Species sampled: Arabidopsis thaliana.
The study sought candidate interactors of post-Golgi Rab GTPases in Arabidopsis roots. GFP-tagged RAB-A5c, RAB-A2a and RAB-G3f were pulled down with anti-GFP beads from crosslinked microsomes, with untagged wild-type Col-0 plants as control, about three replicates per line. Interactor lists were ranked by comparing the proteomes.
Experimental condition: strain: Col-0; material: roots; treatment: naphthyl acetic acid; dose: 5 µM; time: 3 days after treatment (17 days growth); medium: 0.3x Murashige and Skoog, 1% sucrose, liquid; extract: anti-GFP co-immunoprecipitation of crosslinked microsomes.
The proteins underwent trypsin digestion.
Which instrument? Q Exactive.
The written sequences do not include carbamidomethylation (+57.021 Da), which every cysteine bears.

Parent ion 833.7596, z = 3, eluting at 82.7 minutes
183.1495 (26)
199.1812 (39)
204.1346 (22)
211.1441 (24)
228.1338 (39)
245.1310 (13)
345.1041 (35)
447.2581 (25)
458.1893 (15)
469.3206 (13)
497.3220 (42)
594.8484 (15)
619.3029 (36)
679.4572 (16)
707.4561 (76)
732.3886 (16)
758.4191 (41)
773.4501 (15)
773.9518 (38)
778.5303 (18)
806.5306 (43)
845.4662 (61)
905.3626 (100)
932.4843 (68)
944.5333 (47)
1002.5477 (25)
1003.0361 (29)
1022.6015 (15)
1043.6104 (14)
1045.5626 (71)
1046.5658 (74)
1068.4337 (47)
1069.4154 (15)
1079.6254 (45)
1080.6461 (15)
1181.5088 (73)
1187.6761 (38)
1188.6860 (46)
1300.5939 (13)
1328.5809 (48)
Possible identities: {"RPDEEYDYLFKVVLIGDSGVGK": "fairly confident, 90%"}
Mods: none
Error: -4.9 ppm
Intensity explained: 38%
Measured neutral mass: 2498.257 Da
Explained peaks:
204.1346  y2 +GK
447.2581  y5 +SGV
619.3029  y7 +GD
732.3886  y8 +I
845.4662  y9 +L
944.5333  y10 +V
1043.6104  y11 +V
905.3626  b7
1068.4337  b8 +Y
1181.5088  b9 +L
1328.5809  b10 +F
932.4843  b15-NH3++
Another precursor seems to contribute: RLNLPIVTDGVDDSEASEILLVK, 3+, precursor 832.79. Ions: b4 497.3220, b6 707.4561, b9 1022.6015, b10 1079.6254